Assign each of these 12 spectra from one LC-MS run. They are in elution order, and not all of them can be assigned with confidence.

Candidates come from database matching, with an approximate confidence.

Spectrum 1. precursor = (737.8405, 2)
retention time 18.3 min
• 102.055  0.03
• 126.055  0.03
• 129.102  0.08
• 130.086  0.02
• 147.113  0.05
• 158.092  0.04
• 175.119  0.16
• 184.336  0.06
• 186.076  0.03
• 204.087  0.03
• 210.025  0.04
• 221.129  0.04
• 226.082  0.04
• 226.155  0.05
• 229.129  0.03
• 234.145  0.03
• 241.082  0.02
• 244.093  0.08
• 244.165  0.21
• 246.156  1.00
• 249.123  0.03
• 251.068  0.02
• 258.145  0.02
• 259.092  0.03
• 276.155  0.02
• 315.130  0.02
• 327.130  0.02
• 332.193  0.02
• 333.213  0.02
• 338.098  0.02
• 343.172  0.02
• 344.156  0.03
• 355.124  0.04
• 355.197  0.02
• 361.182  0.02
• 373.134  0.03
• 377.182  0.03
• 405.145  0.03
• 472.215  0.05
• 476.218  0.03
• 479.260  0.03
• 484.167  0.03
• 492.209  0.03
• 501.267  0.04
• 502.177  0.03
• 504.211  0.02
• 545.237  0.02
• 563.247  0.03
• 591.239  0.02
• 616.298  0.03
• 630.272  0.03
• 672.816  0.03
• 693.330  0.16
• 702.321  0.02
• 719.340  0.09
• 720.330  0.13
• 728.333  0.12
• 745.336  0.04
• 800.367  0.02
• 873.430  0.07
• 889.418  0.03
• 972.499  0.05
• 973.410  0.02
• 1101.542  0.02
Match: ENEEVKEDEQPK selected as M+1 (confidence 0.99)
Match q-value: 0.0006
Source protein: Hyaluronan/mRNA-binding protein domain-containing protein (PLOB_00012164, A0ABN8QXK8)
Peak identities: a1 (102.06), y1-18 (129.10), y1-17 (130.09), y1 (147.11), b2-18 (226.08), y2-18 (226.16), b2 (244.09), y2 (244.17), b3-18 (355.12), y3-17 (355.20), b3 (373.13), b4-18 (484.17), y4 (501.27), b4 (502.18), y5 (616.30), y11(2+) (672.82), prec-18(2+) (728.33), y6 (745.34), y7 (873.43), y8 (972.50), b8 (973.41), y9 (1101.54)

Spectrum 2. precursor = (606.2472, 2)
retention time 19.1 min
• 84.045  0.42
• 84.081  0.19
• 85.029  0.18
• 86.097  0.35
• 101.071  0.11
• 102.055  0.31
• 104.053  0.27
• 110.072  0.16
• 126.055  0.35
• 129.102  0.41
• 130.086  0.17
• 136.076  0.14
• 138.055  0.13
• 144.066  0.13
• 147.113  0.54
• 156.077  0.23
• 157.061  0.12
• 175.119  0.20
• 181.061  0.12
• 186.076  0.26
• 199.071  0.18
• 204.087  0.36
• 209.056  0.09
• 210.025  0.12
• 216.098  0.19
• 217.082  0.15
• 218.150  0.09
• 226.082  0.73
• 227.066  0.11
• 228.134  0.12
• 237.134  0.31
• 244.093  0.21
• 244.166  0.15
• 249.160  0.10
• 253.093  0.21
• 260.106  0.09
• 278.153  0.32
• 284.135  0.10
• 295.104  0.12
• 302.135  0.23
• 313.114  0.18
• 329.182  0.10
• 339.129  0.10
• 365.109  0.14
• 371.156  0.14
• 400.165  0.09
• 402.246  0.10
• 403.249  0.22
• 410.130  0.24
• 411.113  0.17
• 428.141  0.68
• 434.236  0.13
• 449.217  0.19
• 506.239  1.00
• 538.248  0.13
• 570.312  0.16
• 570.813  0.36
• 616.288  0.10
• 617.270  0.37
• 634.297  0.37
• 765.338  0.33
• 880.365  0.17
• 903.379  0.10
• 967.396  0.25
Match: ENSDMQGGNMK selected as M+1 (confidence 0.99)
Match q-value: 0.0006
Source protein: JAB domain-containing protein (PLOB_00023660, A0ABN8NMR8)
Peak identities: imm E-18 (84.05), imm K-17 (84.08), imm Q (101.07), a1 (102.06), imm M (104.05), y1-18 (129.10), y1-17 (130.09), y1 (147.11), a2 (216.10), b2-18 (226.08), b2-17 (227.07), b2 (244.09), MQ internal (260.11), y2 (278.15), b3-18 (313.11), b4-18 (428.14), y4 (449.22), y5 (506.24), y6-17 (617.27), y6 (634.30), y7 (765.34), y8 (880.37), y9 (967.40)

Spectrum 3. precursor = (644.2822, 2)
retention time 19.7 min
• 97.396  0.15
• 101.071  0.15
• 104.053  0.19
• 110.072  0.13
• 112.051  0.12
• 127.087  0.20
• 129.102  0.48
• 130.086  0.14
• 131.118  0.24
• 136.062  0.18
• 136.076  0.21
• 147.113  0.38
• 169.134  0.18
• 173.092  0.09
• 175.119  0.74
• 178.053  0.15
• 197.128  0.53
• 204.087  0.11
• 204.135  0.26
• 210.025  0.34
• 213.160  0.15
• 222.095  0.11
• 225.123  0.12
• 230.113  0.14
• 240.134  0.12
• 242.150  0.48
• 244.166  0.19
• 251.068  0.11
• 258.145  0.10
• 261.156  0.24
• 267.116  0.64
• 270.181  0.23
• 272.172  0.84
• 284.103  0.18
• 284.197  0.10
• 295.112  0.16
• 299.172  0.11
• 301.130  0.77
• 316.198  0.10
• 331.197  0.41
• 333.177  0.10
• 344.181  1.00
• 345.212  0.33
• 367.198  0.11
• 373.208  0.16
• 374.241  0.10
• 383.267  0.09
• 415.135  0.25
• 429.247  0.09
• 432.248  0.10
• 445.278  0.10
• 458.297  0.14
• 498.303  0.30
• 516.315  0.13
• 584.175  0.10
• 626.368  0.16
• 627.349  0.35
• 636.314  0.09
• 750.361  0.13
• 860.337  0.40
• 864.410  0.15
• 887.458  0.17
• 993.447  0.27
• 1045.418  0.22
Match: MYENSQTEGTK (confidence 0.70)
Peak identities: imm Q (101.07), imm M (104.05), y1-18 (129.10), y1-17 (130.09), imm Y (136.08), y1 (147.11), a2 (267.12), b2 (295.11), y7 (750.36), y8 (864.41), y9 (993.45)

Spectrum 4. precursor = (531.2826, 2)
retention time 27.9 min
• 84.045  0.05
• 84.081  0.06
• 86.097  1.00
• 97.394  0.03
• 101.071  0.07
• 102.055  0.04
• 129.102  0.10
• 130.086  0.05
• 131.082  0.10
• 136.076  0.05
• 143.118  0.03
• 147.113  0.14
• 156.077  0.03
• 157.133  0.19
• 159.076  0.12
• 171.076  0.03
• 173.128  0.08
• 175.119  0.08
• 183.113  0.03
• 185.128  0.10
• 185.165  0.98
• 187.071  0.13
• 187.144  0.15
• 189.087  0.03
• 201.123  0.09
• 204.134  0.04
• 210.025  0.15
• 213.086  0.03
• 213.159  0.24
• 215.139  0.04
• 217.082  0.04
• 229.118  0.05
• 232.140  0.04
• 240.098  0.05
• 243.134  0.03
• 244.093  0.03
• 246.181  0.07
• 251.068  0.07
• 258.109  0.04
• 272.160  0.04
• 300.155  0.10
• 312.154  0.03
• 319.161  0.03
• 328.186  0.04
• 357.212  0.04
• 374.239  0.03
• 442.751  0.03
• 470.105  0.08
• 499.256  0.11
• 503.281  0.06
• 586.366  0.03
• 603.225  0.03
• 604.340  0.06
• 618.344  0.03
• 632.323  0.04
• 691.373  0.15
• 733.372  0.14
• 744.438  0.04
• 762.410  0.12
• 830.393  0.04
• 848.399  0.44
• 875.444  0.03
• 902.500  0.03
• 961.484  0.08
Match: VLDTEEQVK selected as M+1 (confidence 0.99)
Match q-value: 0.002
Source protein: Uncharacterized protein (PLOB_00018698, A0ABN8NJC1)
Peak identities: imm E-18 (84.05), imm K-17 (84.08), imm L/I (86.10), imm Q (101.07), imm E (102.06), y1-18 (129.10), y1-17 (130.09), y1 (147.11), a2 (185.17), DT-28 internal (189.09), LD-28 internal (201.12), b2 (213.16), DT internal (217.08), LD internal (229.12), EQ-18 internal (240.10), y2 (246.18), EQ internal (258.11), b3 (328.19), y3-17 (357.21), y3 (374.24), y4 (503.28), y5 (632.32), y6 (733.37), y7-18 (830.39), y7 (848.40), y8 (961.48)

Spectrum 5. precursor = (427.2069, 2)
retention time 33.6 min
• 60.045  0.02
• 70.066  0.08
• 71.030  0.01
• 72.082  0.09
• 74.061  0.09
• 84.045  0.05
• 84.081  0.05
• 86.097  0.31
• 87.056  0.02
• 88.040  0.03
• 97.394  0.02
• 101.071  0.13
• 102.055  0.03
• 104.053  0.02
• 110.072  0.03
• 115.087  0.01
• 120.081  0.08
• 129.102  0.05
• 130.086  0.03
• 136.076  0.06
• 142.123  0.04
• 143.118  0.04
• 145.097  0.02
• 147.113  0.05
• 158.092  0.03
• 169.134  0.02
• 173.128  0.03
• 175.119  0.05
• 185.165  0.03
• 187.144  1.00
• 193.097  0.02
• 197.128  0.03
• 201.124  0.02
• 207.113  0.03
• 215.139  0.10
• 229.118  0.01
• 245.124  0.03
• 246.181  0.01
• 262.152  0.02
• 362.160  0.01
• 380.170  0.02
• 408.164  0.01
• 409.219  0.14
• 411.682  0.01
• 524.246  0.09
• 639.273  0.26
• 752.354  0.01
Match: TIDDFSR (confidence 0.99)
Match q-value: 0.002
Source protein: Malate dehydrogenase (PLOB_00045554, A0ABN8N0D7)
Peak identities: imm S (60.05), a1 (74.06), imm L/I (86.10), imm D (88.04), imm F (120.08), y1-17 (158.09), y1 (175.12), a2 (187.14), b2-18 (197.13), ID-28 internal (201.12), b2 (215.14), ID internal (229.12), y2-17 (245.12), y2 (262.15), y3 (409.22), y4 (524.25), y5 (639.27), y6 (752.35)

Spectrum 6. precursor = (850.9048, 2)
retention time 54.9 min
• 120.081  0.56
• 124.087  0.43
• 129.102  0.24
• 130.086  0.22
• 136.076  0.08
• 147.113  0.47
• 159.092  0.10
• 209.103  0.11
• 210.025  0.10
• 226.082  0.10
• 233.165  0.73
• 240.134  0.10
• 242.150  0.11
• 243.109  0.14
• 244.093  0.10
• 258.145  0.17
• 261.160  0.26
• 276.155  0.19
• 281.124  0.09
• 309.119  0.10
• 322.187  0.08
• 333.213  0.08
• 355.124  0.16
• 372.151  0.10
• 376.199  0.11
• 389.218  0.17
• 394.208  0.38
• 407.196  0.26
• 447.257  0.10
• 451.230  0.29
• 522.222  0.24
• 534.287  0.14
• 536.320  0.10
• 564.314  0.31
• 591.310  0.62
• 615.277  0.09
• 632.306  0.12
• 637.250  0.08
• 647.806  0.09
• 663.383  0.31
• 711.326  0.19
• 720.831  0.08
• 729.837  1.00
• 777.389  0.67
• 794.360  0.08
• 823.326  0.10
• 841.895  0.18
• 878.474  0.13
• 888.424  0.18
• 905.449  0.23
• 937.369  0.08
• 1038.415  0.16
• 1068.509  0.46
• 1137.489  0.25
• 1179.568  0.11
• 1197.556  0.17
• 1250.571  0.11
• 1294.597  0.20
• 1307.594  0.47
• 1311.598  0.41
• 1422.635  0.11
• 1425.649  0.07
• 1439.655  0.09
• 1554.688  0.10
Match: FLQNEYQWGSNSVK selected as M+1 (confidence 0.90)
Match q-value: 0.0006
Source protein: G domain-containing protein (PLOB_00006054, A0ABN8QH32)
Peak identities: imm F (120.08), y1-18 (129.10), y1-17 (130.09), imm Y (136.08), y1 (147.11), imm W (159.09), NE-18 internal (226.08), a2 (233.17), LQ internal (242.15), QN internal (243.11), NE internal (244.09), b2 (261.16), y3 (333.21), QNE internal (372.15), b3 (389.22), y4 (447.26), y5 (534.29), y6 (591.31), b5-17 (615.28), b5 (632.31), y12-18(2+) (711.33), y7 (777.39), prec-17(2+) (841.90), y8-17 (888.42), y8 (905.45), y9 (1068.51), y10 (1197.56), y11 (1311.60), y12-17 (1422.64), y12 (1439.66)

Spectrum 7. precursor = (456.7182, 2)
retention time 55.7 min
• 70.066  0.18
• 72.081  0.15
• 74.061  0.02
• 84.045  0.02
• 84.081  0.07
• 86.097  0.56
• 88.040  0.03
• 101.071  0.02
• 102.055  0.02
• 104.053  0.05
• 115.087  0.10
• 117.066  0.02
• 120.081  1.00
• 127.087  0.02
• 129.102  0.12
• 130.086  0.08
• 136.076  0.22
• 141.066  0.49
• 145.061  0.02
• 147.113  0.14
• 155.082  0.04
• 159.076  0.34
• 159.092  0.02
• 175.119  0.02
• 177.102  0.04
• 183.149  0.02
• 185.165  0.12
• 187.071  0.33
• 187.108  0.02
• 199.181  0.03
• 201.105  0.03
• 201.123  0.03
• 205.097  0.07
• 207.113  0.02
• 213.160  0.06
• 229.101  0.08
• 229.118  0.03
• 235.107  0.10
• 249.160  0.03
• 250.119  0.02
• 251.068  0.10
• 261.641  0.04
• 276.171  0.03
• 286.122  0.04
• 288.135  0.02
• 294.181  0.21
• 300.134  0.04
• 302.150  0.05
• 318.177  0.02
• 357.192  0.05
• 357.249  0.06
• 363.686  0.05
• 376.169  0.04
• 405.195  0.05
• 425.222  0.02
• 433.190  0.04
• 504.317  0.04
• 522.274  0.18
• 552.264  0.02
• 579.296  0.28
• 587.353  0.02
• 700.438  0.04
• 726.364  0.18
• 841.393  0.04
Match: ADFGPMFK (confidence 0.99)
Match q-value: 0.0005
Peak identities: imm P (70.07), imm K-17 (84.08), imm D (88.04), imm M (104.05), imm F (120.08), GP-28 internal (127.09), y1-18 (129.10), y1-17 (130.09), y1 (147.11), GP internal (155.08), a2 (159.08), FG-28 internal (177.10), b2 (187.07), PM-28 internal (201.11), FG internal (205.10), PM internal (229.10), y4(2+) (261.64), y2-18 (276.17), GPM internal (286.12), y2 (294.18), FGP internal (302.15), y6(2+) (363.69), PMF internal (376.17), y3 (425.22), FGPM internal (433.19), y4 (522.27), y5 (579.30), y6 (726.36), y7 (841.39)

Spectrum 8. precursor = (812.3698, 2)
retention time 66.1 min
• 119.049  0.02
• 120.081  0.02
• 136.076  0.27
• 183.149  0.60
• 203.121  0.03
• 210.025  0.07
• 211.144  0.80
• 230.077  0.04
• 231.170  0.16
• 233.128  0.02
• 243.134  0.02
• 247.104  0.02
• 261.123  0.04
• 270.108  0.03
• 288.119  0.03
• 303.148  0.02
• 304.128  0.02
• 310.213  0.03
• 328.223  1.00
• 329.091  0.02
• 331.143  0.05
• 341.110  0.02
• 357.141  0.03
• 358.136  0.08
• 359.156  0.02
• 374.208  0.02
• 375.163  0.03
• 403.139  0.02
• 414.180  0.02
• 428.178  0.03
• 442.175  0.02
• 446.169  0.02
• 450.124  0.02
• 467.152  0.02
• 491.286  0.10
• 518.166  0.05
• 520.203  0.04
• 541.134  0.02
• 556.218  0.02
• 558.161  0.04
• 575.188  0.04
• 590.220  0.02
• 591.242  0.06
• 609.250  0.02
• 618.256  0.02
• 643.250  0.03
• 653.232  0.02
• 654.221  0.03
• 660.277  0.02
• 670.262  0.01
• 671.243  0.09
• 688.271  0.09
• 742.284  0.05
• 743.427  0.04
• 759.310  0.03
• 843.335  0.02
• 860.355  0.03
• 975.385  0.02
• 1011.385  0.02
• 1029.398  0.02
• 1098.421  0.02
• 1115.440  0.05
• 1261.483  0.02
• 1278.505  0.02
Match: NN(deam)QC(cam)GIATDASYPLV (confidence 0.90)
Source protein: Cathepsin L (PLOB_00011557, A0ABN8QYS9)
Peak identities: imm Y (136.08), PL-28 internal (183.15), PL internal (211.14), b2 (230.08), y2 (231.17), YP-28 internal (233.13), YP internal (261.12), ATD-18 internal (270.11), ATD internal (288.12), y3-18 (310.21), y3 (328.22), C(cam)GI internal (331.14), b3-17 (341.11), b3 (358.14), ATDA internal (359.16), YPL internal (374.21), y4 (491.29), b4 (518.17), b5-17 (558.16), b5 (575.19), a6 (660.28), b6-18 (670.26), b6-17 (671.24), b6 (688.27), b7-17 (742.28), b7 (759.31), b8-17 (843.34), b8 (860.36), b9 (975.39), b10-17 (1029.40), b11-18 (1115.44), b12-18 (1278.51)

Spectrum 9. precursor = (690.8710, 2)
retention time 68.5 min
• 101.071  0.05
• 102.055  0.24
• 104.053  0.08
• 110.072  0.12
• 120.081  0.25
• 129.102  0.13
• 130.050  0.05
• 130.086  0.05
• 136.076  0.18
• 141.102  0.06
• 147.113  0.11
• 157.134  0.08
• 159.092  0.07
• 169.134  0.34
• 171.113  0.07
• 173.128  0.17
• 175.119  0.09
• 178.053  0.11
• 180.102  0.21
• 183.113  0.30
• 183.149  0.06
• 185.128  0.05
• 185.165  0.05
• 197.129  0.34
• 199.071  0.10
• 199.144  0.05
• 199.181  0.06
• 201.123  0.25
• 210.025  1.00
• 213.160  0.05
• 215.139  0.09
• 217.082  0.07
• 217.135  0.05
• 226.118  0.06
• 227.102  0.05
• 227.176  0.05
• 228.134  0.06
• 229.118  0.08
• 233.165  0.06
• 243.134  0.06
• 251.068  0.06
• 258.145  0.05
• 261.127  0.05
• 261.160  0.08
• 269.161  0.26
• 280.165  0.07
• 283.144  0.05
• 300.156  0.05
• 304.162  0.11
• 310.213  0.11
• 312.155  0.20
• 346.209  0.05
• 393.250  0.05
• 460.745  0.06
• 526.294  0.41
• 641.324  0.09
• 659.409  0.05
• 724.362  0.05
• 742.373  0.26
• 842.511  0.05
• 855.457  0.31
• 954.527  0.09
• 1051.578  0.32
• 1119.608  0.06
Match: LM(ox)DTMISLLAQK selected as M+1 (confidence 0.60)
Peak identities: imm Q (101.07), imm M (104.05), y1-18 (129.10), y1-17 (130.09), y1 (147.11), b2-64 (197.13), y2-17 (258.15), b2 (261.13), b3-64 (312.16), y3 (346.21), y6 (659.41), y10 (1119.61)

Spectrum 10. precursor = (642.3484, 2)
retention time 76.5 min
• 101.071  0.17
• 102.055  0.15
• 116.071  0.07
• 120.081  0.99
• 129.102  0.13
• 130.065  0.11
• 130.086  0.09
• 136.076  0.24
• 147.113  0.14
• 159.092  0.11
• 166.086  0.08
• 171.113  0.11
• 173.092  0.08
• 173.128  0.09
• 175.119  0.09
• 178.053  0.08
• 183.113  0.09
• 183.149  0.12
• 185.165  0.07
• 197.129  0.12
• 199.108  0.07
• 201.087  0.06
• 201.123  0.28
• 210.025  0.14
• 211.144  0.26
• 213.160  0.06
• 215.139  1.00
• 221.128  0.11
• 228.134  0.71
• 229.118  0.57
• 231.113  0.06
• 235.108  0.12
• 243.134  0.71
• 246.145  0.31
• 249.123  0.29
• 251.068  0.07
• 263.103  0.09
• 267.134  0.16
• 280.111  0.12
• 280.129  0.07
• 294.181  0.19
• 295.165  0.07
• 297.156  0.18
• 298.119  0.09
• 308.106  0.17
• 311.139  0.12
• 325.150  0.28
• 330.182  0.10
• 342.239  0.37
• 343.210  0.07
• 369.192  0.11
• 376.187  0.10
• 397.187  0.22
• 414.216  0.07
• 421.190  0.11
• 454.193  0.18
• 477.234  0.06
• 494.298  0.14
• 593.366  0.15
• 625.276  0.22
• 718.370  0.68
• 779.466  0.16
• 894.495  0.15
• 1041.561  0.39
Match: LEFDSVVTVFK (confidence 0.99)
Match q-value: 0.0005
Source protein: ADF-H domain-containing protein (PLOB_00042993, A0ABN8N3I1)
Peak identities: imm E (102.06), imm F (120.08), y1-18 (129.10), y1-17 (130.09), y1 (147.11), a2 (215.14), b2 (243.13), y2 (294.18), y4 (494.30), y5 (593.37), y7 (779.47), y8 (894.50), y9 (1041.56)

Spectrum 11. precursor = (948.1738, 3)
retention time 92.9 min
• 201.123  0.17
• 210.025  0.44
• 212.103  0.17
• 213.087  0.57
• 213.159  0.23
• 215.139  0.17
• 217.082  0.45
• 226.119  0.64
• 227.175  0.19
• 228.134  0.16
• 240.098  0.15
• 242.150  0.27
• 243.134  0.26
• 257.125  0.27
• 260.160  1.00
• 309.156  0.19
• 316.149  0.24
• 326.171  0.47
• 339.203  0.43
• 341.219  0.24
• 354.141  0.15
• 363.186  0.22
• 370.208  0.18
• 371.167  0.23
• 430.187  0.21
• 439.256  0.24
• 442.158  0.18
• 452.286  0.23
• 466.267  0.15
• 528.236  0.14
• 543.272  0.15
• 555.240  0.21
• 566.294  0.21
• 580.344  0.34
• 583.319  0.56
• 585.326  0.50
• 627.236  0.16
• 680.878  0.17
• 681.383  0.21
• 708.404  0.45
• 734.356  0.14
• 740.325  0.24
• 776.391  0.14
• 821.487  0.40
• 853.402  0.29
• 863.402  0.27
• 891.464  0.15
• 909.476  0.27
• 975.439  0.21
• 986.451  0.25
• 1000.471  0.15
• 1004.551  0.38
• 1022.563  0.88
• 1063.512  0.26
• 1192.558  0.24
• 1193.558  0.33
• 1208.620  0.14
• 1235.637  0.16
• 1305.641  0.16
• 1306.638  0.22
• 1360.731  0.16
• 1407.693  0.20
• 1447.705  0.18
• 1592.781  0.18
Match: unassigned

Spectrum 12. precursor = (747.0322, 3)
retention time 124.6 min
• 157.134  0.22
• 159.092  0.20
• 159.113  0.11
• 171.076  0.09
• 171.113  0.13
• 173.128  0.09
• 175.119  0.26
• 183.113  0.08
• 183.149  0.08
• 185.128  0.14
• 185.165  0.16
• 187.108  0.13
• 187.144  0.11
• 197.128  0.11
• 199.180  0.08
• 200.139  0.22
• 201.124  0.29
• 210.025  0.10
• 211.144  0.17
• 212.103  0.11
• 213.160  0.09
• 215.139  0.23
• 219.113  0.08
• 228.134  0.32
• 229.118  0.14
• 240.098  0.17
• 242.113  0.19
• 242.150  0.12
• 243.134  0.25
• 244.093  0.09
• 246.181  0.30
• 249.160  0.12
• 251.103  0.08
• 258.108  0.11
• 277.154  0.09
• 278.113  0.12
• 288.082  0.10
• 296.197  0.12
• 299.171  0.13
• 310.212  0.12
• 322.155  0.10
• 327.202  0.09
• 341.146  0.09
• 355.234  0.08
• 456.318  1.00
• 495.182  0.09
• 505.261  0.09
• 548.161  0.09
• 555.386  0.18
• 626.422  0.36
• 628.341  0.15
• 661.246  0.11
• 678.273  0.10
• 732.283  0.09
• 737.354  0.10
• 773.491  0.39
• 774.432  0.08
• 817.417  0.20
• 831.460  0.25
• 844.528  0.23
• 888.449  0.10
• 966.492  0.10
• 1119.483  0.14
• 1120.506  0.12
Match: GDDYNLAIEQDC(cam)AFAVPIVK selected as M+1 (confidence 0.90)
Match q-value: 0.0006
Source protein: cathepsin X (PLOB_00043203, A0ABN8PFX9)
Peak identities: y2 (246.18), b3 (288.08), NLA internal (299.17), VPI internal (310.21), y4 (456.32), b5-17 (548.16), y5 (555.39), y6 (626.42), b6-17 (661.25), b6 (678.27), b7-17 (732.28), y7 (773.49), y8 (844.53)

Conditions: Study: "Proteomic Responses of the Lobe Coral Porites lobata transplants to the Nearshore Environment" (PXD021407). The biological material was derived from Porites lobata. Reciprocal transplant experiment with lobe coral colonies from a polluted nearshore site and a less polluted offshore site, testing whether the populations are locally adapted. Fragments of three colonies per population were back- or cross-transplanted for 30 days (4 origin-by-site treatments) and the coral host proteome was compared. Experimental condition: material: coral fragment; extract: host S9 post-mitochondrial protein fraction, tryptic digest. Proteolysis was carried out with trypsin. The measurements used Q Exactive as the mass spectrometer and HCD for fragmentation.